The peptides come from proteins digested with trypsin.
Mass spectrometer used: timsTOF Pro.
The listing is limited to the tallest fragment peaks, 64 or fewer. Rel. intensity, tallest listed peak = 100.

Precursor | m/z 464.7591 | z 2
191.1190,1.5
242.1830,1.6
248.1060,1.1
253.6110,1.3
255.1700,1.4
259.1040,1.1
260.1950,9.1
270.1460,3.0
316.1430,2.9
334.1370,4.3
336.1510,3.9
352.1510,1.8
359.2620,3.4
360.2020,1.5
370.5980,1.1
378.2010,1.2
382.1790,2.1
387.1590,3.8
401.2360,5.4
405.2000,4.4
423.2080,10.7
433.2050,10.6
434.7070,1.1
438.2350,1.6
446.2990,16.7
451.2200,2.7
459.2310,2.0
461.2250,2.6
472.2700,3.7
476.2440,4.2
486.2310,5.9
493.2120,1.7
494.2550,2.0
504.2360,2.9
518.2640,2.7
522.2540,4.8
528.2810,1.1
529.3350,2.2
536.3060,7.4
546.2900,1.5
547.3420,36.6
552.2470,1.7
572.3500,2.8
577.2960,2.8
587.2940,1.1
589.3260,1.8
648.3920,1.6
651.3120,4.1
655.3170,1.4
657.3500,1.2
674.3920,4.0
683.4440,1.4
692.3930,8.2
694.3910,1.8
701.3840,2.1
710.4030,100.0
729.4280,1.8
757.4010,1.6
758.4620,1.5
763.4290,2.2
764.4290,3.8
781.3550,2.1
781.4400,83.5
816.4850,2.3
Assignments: 191.1190 a2 | 242.1830 y2-H2O | 260.1950 y2 | 336.1510 AYT internal | 359.2620 y3 | 401.2360 TSVL internal | 446.2990 y4 | 529.3350 y5-H2O | 547.3420 y5 | 552.2470 b5-H2O | 651.3120 b6-H2O | 692.3930 y6-H2O | 710.4030 y6 | 763.4290 y7-H2O | 781.4400 y7
Candidate: FAYTSVLK
ID confidence: 0.99
Modifications: none
Formula: C45H69N9O12
Precursor mass error: -3.1 ppm
Explained intensity: 67%
Cleavages seen: 6 of 7
Neutral mass: 927.504 Da
Termini: one end was not made by the enzyme
Order not fixed by the main ion series: L7-K8